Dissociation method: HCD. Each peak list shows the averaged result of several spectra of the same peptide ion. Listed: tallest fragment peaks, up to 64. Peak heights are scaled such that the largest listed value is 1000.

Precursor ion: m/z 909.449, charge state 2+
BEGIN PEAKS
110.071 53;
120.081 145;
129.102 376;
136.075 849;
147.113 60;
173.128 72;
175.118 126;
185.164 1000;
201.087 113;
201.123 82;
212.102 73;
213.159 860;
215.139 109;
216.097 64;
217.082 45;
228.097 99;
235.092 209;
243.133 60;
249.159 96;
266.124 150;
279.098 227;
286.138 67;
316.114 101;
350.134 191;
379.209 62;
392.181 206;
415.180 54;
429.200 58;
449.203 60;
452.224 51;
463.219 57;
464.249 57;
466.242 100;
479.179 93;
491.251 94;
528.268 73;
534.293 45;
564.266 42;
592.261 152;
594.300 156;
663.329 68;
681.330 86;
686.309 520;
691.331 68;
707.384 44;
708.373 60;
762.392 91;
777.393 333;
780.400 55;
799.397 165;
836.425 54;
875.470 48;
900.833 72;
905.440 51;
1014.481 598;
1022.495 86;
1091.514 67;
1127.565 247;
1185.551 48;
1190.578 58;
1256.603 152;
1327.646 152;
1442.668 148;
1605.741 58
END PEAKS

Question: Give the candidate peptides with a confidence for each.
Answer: {"VLYDAEISQIHQSVTD": 0.99}

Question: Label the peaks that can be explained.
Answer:
  235.09 y2
  686.31 y6
  799.40 y7
  1014.48 y9
  1127.57 y10
  1256.60 y11
  1327.65 y12
  1442.67 y13
  1605.74 y14
  213.16 b2
  491.25 b4
  691.33 b6
  217.08 y2-H2O
  185.16 a2
  663.33 a6
  173.13 internal IS-CO
  201.09 internal AE
  201.12 internal IS
  215.14 internal EI-CO
  216.10 internal SQ
  243.13 internal EI
  266.12 internal HQ
  279.10 internal YD
  316.11 internal DAE
  350.13 internal YDA
  379.21 internal QIH
  392.18 internal LYD
  429.20 internal DAEI
  452.22 internal HQSV
  463.22 internal LYDA
  466.24 internal SQIH
  479.18 internal YDAE
  110.07 imm(H)
  136.08 imm(Y)

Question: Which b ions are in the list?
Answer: b2, b4 and b6.

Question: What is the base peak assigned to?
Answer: m/z 185.164 corresponds to a2, i.e. the first 2 residues (VL), charge 1+, minus CO.

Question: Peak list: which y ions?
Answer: y2, y6, y7, y9, y10, y11, y12, y13 and y14.